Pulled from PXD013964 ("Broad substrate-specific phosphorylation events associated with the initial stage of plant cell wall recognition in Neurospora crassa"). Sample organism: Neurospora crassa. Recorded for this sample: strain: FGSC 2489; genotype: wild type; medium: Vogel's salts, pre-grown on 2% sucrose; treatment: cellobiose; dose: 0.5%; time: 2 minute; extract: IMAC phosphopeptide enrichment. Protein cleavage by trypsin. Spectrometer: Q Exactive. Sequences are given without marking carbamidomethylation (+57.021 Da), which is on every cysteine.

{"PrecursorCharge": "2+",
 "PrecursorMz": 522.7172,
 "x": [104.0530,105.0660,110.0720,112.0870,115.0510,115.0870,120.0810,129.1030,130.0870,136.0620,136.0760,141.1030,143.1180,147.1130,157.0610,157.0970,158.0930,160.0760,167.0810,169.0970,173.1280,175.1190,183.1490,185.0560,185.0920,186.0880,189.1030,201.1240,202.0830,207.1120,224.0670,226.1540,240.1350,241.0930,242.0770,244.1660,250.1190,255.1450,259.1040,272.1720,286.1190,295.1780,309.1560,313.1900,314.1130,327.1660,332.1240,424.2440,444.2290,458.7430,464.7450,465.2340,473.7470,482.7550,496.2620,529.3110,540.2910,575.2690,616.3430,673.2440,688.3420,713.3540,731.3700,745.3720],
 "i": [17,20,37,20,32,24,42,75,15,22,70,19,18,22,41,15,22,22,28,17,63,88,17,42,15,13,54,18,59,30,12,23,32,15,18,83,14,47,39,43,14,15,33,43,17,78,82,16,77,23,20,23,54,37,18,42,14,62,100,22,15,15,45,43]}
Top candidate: SNGLMMS(+79.97)PK (99%)
PTMs: phosphorylation on S7 | Chemical formula: C39H70N11O16PS2 | Calculated monoisotopic mass: 1043.4181 Da | Error: +1.7 ppm | Matched intensity: 30% | Cleavages seen: 5 of 8 | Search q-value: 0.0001 | Source protein: Alpha-actinin (NCU06429, Q7RYY6) | Protein positions: 1005-1013 | Taxon: Neurospora crassa | Measured neutral mass: 1043.420 Da | Residues whose order the peaks leave open: S1-N2, M5-S7
Fragment annotation:
y1: 147.11
y2: 244.17
y5: 673.24
b2: 202.08
b3: 259.10
y1-H2O: 129.10
y1-NH3: 130.09
y2-H2O: 226.15
y3-H3PO4: 313.19
y4-H3PO4: 444.23
y5-H3PO4: 575.27
y7-H3PO4: 745.37
b2-NH3: 185.06
b3-H2O: 241.09
b3-NH3: 242.08
Imm-M: 104.05